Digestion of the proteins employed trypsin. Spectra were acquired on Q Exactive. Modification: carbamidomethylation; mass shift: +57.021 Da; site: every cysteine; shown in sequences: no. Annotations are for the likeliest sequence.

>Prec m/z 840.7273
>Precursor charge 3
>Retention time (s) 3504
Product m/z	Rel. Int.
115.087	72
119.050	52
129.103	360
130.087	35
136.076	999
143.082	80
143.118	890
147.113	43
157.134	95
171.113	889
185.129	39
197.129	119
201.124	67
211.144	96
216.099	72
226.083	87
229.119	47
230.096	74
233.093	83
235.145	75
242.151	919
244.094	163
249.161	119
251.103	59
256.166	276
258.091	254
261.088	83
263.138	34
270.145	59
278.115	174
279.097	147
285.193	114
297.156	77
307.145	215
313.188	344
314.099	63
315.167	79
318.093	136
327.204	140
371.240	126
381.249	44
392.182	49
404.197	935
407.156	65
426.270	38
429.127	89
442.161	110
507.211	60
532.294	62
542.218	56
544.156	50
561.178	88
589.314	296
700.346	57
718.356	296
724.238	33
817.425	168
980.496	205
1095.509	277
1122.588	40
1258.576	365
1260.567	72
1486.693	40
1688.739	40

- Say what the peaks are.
  147.113 y1 +K, 307.145 y2 +C, 404.197 y3 +P, 532.294 y4 +K, 589.314 y5 +G, 718.356 y6 +E, 817.425 y7 +V, 980.496 y8 +Y, 1095.509 y9 +D, 1258.576 y10 +Y, 1486.693 y12 +DI, 1688.739 y14 +SD, 171.113 b2 +AV, 242.151 b3 +A, 313.188 b4 +A, 426.270 b5 +L, 129.103 y1-H2O, 130.087 y1-NH3, 700.346 y6-H2O, 143.118 a2, 285.193 a4, 115.087 internal AA-CO, 143.082 internal AA, 157.134 internal AL-CO, 185.129 internal AL, 201.124 internal DI-CO, 216.099 internal NE-CO, 226.083 internal NE-H2O, 229.119 internal DI, 230.096 internal PC-CO, 235.145 internal YV-CO, 244.094 internal NE, 251.103 internal YD-CO, 256.166 internal AAL, 258.091 internal PC, 263.138 internal YV, 278.115 internal YN, 279.097 internal YD, 297.156 internal EGK-H2O, 315.167 internal EGK, 318.093 internal SDD, 392.182 internal DIY, 407.156 internal YNE, 442.161 internal YDY, 507.211 internal DDIY, 136.076 Y immonium

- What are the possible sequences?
  1. AVAALYNESDDIYDYVEGKPCK, 99%

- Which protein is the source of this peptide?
  Alcohol dehydrogenase, iron-dependent (FUT82_01120, A0A0B7GWS6, Treponema phagedenis), residues 105 to 126.